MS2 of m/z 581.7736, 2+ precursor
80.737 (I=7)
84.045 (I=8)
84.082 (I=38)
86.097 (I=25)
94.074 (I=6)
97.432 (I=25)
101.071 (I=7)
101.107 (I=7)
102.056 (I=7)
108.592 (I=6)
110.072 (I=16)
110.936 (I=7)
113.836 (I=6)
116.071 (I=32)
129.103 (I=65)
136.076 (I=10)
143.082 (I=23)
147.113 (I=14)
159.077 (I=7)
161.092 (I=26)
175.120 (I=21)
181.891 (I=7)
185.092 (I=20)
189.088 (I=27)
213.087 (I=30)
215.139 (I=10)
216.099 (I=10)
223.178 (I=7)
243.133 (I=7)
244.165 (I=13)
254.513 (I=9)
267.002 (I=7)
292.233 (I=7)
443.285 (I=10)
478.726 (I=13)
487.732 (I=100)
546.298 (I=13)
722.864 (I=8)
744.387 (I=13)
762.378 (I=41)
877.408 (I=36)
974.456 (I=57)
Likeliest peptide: STPDSENGSIR
Estimated confidence: very high
Other possibilities: none close
Mods: none; Molecular formula: C45H75N15O21; Calculated mass: 1161.5262 Da; Mass error: +5.5 ppm; Matched intensity: 52%; Cleavages seen: 5 of 10; Protein's organism: Mus musculus; Observed mass: 1161.533 Da; Stretches of unproven order: S1-T2, S5-E6, N7-I10
Annotated peaks: immonium E-H2O (84.045); immonium L/I (86.097); immonium E (102.056); a2 (161.092); y1 (175.120); int. PD-CO (185.092); b2 (189.088); int. PD (213.087); y9-H2O²⁺ (478.726); y9²⁺ (487.732); y5 (546.298); y7 (762.378); y8 (877.408); y9 (974.456)

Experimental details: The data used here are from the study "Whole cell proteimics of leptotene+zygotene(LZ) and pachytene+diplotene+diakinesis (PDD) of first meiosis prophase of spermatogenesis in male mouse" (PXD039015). The sample was taken from Mus musculus. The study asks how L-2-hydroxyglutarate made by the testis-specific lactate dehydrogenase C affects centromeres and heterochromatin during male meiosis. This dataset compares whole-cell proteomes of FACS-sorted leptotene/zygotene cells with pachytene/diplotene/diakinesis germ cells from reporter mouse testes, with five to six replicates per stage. Proteins were digested with trypsin. MS2 spectra: HCD, acquired on Q Exactive Plus.